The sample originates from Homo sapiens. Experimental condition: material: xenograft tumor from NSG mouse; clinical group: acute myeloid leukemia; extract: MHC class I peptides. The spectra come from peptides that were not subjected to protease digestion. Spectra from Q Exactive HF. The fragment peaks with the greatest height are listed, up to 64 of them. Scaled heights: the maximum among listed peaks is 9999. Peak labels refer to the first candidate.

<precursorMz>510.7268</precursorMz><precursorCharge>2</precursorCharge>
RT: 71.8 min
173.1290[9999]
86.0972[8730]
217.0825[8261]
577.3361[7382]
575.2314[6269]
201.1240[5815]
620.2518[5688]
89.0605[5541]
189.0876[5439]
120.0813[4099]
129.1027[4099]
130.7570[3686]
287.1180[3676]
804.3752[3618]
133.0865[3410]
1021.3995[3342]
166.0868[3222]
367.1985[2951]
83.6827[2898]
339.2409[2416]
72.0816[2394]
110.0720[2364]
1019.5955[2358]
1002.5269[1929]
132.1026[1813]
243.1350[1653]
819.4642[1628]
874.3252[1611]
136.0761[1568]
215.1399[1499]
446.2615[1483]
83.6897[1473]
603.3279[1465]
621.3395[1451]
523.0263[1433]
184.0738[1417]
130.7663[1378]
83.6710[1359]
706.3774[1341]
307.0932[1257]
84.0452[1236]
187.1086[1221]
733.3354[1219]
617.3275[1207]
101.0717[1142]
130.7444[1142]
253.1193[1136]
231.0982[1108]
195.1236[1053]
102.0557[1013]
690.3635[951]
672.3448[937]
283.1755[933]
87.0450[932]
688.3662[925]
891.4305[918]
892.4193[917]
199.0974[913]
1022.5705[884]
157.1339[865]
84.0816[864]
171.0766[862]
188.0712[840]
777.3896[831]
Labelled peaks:
  287.1180 y(2)
  620.2518 y(5)
  733.3354 y(6)
  804.3752 y(7)
  217.0825 b(2)
  189.0876 a(2)
  84.0452 E-H2O immonium
  86.0972 L/I immonium
  102.0557 E immonium
  110.0720 H immonium
  120.0813 F immonium
Possible identities:
#1 SEALGFEHM (98%)
Modified residues: none; Bond coverage: 4 of 8; Source protein: Probable ATP-dependent RNA helicase DDX56 (DDX56, Q9NY93); Protein positions: 4-12; Protein's organism: Homo sapiens; Observed mass: 1019.439 Da
Looks chimeric with: TVIEPLKGY (2+, m/z 510.29): b(2) 201.1240, y(3) 367.1985, y(5) 577.3361, y(6) 706.3774, y(7) 819.4642